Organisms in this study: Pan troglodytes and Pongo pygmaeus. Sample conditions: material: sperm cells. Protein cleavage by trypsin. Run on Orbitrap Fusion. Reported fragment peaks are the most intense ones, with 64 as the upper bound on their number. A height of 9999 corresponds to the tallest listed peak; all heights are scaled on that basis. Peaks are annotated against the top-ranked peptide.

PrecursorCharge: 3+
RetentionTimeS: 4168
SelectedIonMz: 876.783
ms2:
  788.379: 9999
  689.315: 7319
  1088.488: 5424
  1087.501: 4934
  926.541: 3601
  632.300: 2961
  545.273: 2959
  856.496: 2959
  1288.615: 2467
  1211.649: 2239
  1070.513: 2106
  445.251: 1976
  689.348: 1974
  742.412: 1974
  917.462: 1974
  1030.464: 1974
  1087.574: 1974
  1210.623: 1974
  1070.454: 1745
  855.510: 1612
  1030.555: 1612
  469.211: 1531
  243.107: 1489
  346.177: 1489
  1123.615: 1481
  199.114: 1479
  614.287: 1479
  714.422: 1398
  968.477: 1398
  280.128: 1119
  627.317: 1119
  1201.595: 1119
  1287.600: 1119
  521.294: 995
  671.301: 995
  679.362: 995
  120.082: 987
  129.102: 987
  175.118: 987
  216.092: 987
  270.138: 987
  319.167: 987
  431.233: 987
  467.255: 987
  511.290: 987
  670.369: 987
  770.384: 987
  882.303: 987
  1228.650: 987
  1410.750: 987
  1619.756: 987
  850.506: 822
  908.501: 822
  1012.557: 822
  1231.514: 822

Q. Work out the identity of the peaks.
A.
175.118: y1 +R
319.167: y3 +SG
545.273: y5 +PE
632.300: y6 +S
689.315: y7 +G
788.379: y8 +V
1087.501: y11 +GNQ
346.177: b3 +TPF
445.251: b4 +V
742.412: b7 +SPL
855.510: b8 +L
926.541: b9 +A
1228.650: b12 +SQS
614.287: y6-H2O
671.301: y7-H2O
770.384: y8-H2O
1123.615: b11-H2O
1210.623: b12-H2O
1211.649: b12-NH3
1410.750: b14-H2O
714.422: a7
243.107: internal NQ
120.082: immonium F

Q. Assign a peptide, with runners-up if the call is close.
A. TPFVSPLLASQSLSIGNQVGSPESGR
Match probability: 99%
Not ruled out: none

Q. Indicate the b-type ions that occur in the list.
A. b3, b4, b7, b8, b9 and b12.

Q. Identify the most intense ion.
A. m/z 788.379 is y8: the last 8 residues (VGSPESGR), charge 1+.

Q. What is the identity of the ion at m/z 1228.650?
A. What appears at m/z 1228.650 is b12, namely the first 12 residues (TPFVSPLLASQS), charge 1+.

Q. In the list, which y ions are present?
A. y1, y3, y5, y6, y7, y8 and y11.